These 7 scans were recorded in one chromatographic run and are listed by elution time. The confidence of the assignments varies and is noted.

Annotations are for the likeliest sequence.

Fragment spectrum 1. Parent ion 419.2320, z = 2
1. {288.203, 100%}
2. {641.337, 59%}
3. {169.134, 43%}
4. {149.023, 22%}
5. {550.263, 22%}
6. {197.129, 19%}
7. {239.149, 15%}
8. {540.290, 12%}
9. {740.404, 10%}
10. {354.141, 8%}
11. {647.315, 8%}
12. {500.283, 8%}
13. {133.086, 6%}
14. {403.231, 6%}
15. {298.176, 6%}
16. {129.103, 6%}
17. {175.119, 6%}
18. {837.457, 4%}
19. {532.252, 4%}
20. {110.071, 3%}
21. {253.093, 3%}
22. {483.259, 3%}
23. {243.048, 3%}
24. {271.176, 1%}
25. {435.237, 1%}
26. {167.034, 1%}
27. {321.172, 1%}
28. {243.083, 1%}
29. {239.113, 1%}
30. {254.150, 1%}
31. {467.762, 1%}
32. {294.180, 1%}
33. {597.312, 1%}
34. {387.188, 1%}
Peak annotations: y2+ = 288.203; y5+ = 641.337; a2+ = 169.134; b5+ = 550.263; b2+ = 197.129; y4+ = 540.290; y6+ = 740.404; internal THD = 354.141; y3+ = 403.231; b3+ = 298.176; y1+ = 175.119; parent+ = 837.457; b5-H2O+ = 532.252; immonium H = 110.071; internal HD = 253.093; y2-NH3+ = 271.176; b4+ = 435.237; y5++ = 321.172; internal TH = 239.113
Peptide: PVTHDLR
Estimated confidence: firm

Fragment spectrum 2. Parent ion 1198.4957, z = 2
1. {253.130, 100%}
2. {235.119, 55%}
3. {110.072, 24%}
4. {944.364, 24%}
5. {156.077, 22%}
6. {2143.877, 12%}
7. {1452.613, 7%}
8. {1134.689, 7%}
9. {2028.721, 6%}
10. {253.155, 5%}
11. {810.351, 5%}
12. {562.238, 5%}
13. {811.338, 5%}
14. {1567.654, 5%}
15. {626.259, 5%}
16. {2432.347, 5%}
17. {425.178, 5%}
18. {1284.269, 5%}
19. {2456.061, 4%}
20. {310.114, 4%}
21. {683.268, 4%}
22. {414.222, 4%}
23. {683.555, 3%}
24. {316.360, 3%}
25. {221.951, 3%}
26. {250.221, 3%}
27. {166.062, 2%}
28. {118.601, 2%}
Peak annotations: y2+ = 253.130; y2-H2O+ = 235.119; immonium H = 110.072; b13+ = 944.364; y1+ = 156.077; b24+ = 2143.877; y13+ = 1452.613; y7+ = 810.351; y5+ = 562.238; b12-H2O+ = 811.338; y14+ = 1567.654; b9-H2O+ = 626.259; y4+ = 425.178; internal HGD = 310.114; b10-H2O+ = 683.268
Peptide: GSGPSGGSGGGAN[Deamidated]GTSFSYTFHGDPH
Estimated confidence: good

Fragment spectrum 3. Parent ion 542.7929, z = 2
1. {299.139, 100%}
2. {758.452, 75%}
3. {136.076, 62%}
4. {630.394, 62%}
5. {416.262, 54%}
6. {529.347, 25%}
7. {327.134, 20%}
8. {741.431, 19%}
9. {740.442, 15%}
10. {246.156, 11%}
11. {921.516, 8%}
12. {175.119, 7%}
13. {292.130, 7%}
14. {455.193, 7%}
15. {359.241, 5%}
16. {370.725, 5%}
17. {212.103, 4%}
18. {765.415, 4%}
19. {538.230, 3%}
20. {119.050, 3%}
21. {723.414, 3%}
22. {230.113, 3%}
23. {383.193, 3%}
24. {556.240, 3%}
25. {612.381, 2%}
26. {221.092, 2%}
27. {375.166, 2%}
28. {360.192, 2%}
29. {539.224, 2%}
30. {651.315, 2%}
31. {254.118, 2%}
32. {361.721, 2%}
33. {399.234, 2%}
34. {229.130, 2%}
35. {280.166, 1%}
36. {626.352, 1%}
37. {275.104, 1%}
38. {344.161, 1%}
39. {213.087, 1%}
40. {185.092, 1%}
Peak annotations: a2+ = 299.139; y7+ = 758.452; immonium Y = 136.076; y6+ = 630.394; y4+ = 416.262; y5+ = 529.347; b2+ = 327.134; y7-NH3+ = 741.431; y7-H2O+ = 740.442; y2+ = 246.156; y8+ = 921.516; y1+ = 175.119; internal YQ = 292.130; b3+ = 455.193; y3+ = 359.241; y7-H2O++ = 370.725; internal QT-H2O = 212.103; b4-H2O+ = 538.230; internal QT = 230.113; b4+ = 556.240; y6-H2O+ = 612.381; b5-H2O+ = 651.315; y4-NH3+ = 399.234; y2-NH3+ = 229.130
Peptide: YYQTLGLAR
Estimated confidence: firm

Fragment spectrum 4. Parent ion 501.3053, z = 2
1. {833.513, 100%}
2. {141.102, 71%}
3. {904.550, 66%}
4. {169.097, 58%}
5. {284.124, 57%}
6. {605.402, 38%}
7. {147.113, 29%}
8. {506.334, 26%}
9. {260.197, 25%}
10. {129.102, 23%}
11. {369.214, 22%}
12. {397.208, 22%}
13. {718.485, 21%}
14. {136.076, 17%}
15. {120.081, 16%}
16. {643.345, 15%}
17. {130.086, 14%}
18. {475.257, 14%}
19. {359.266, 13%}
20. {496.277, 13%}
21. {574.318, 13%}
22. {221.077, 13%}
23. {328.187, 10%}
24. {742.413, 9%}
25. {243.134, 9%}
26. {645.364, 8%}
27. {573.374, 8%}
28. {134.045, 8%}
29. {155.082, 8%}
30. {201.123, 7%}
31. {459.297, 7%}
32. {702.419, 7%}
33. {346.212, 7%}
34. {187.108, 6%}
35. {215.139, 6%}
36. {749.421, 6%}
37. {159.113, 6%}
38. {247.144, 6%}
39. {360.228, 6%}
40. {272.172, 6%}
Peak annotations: y7+ = 833.513; a2+ = 141.102; y8+ = 904.550; b2+ = 169.097; b3+ = 284.124; y5+ = 605.402; y1+ = 147.113; y4+ = 506.334; y2+ = 260.197; y1-H2O+ = 129.102; a4+ = 369.214; b4+ = 397.208; y6+ = 718.485; immonium F = 120.081; b6+ = 643.345; y1-NH3+ = 130.086; internal DIVF = 475.257; y3+ = 359.266; b5+ = 496.277; internal DIV = 328.187; b7+ = 742.413; internal IVFV = 459.297; internal VFV = 346.212; internal VF = 247.144; internal IVF = 360.228
Peptide: PADIVFVLK
Estimated confidence: firm

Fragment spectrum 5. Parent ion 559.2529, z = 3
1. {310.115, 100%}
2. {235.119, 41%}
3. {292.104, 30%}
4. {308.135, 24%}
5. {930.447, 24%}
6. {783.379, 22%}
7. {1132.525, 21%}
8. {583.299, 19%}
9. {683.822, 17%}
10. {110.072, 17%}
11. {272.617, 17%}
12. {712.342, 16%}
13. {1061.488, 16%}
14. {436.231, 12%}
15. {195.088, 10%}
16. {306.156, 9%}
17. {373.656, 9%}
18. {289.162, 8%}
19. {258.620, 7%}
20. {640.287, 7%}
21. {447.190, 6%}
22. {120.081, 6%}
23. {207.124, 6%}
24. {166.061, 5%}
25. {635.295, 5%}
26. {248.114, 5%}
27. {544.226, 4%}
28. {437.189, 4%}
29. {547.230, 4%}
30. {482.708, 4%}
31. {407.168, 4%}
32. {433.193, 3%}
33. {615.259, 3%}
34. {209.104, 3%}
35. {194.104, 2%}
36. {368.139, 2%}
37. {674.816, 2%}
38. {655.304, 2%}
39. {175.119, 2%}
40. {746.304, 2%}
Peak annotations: b3+ = 310.115; internal PH = 235.119; b3-H2O+ = 292.104; b6++ = 308.135; y8+ = 930.447; y7+ = 783.379; y10+ = 1132.525; y5+ = 583.299; y12++ = 683.822; immonium H = 110.072; b5++ = 272.617; y6+ = 712.342; y9+ = 1061.488; y4+ = 436.231; b2+ = 195.088; internal PHA = 306.156; b7++ = 373.656; y3+ = 289.162; b8++ = 447.190; immonium F = 120.081; internal PH-CO = 207.124; y11++ = 635.295; b5+ = 544.226; b10++ = 547.230; b9++ = 482.708; b4+ = 407.168; b6+ = 615.259; internal HA = 209.104; y12-H2O++ = 674.816; internal PHAMFA = 655.304; y1+ = 175.119; b7+ = 746.304
Peptide: HGDPHAMFAEFFGGR
Estimated confidence: firm

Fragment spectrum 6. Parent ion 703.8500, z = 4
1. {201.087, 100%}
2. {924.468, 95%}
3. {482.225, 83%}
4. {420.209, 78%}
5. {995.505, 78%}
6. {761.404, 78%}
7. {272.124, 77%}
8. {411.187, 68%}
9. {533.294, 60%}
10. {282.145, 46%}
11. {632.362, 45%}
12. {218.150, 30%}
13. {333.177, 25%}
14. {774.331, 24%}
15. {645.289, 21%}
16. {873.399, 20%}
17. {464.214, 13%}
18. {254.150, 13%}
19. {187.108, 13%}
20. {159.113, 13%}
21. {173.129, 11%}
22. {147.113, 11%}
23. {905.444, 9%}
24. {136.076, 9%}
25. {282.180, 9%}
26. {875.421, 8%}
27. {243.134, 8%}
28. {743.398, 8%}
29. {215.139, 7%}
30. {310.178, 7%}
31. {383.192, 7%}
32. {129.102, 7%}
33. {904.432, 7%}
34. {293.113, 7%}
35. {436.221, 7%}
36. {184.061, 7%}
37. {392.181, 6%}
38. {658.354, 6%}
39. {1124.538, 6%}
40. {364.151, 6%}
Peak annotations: internal EA = 201.087; y8+ = 924.468; y4+ = 420.209; y9+ = 995.505; y7+ = 761.404; internal AEA = 272.124; y5+ = 533.294; y6+ = 632.362; y2+ = 218.150; y3+ = 333.177; y1+ = 147.113; immonium Y = 136.076; y7-H2O+ = 743.398; y1-H2O+ = 129.102; internal YE = 293.113; internal YEV = 392.181; y10+ = 1124.538; internal EAY = 364.151
Peptide: EN[Deamidated]KEEAERKFKQVAEAYEVLSDAK
Estimated confidence: tentative
Other contenders: ENKEEAERKFKQ[Deamidated]VAEAYEVLSDAK [speculative]; ENKEEAERKFKQVAEAYEVLSDAK isolated at M+1 [speculative]

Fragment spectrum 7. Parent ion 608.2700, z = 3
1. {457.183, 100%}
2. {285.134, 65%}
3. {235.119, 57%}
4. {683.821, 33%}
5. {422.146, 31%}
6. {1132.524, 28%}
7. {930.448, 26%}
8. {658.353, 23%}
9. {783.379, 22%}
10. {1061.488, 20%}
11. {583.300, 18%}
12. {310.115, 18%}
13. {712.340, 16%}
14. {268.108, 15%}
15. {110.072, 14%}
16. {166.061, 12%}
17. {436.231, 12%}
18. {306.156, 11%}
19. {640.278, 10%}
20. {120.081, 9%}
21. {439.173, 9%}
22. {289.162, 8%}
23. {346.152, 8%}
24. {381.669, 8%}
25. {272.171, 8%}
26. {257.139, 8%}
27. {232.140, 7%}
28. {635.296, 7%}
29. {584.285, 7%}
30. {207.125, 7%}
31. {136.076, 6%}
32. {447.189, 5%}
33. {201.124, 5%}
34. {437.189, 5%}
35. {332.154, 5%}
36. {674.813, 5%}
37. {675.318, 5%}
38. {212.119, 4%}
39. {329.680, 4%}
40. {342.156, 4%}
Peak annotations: b4+ = 457.183; b2+ = 285.134; internal PH = 235.119; y12++ = 683.821; y10+ = 1132.524; y8+ = 930.448; y7+ = 783.379; y9+ = 1061.488; y5+ = 583.300; internal HGD = 310.115; y6+ = 712.340; immonium H = 110.072; y4+ = 436.231; internal PHA = 306.156; immonium F = 120.081; b4-H2O+ = 439.173; y3+ = 289.162; b6++ = 346.152; b7++ = 381.669; a2+ = 257.139; y2+ = 232.140; y11++ = 635.296; internal PH-CO = 207.125; b8++ = 447.189; y12-H2O++ = 674.813; y12-H2O++ M+1 = 675.318; b3+ = 342.156
Peptide: FHGDPHAMFAEFFGGR
Estimated confidence: good

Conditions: The sample was obtained from Homo sapiens. Fragmentation was done with HCD.